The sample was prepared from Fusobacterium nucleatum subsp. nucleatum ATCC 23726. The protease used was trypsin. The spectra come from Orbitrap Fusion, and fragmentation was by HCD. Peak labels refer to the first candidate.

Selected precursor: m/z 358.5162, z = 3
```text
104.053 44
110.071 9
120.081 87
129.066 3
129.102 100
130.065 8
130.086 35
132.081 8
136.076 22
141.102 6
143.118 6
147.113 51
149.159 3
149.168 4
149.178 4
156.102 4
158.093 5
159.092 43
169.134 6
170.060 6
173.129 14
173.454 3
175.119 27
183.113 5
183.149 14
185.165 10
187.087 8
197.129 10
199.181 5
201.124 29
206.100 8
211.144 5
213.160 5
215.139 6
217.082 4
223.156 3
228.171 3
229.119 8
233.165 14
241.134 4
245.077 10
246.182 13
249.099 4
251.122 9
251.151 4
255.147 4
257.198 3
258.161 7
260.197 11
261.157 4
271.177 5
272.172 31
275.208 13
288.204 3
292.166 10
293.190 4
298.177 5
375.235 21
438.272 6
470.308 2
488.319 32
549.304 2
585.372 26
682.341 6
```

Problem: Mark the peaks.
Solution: 104.053 = Imm-M, 120.081 = Imm-F, 129.102 = y1-18, 130.086 = y1-17, 136.076 = Imm-Y, 147.113 = y1, 251.122 = a2, 257.198 = y2-18, 275.208 = y2, 438.272 = y3, 549.304 = y4-18, 682.341 = y5

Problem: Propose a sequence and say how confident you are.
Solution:
- MFLDEYKK (strong)

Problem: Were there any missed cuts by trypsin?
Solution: Count: 1. Location: after K7.

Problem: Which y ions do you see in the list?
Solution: y1, y2, y3 and y5.

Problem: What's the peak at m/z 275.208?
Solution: Ion: y2. m/z: 275.208. Corresponds to the last 2 residues (KK), charge 1+.